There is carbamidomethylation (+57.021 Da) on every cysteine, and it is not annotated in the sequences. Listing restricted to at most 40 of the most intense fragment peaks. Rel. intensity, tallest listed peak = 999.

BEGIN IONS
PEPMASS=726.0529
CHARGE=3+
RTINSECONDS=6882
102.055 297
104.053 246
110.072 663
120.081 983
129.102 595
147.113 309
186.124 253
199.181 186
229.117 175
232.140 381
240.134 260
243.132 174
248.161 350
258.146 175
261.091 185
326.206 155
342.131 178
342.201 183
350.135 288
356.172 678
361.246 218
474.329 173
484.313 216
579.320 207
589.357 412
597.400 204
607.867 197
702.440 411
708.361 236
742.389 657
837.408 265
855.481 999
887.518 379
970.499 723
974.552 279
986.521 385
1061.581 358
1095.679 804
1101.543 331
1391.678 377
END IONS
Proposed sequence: KLEIIEEMESSGQIDLLTK
Certainty: confident, 99%
Monoisotopic mass: 2175.1345 Da
Precursor error: +1.1 ppm
Explained intensity: 41%
Backbone bonds with an ion: 13 of 18
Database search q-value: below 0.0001
Order not fixed by the main ion series: K1-I4, G12-Q13
Peak labels:
855.481 → b7
129.102 → y1-H2O
589.357 → y5
702.440 → y6
986.521 → b8
887.518 → y8
1061.581 → y10
248.161 → y2
147.113 → y1
102.055 → Imm-E
974.552 → y9
104.053 → Imm-M
361.246 → y3
484.313 → b4
597.400 → b5
342.201 → int. IDL
474.329 → y4

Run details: Material from Helicobacter cinaedi CCUG 18818 = ATCC BAA-847 was analysed. Recorded for this sample: strain: ATCC BAA-847. Proteolysis: trypsin. Instrument for these spectra: Q Exactive HF.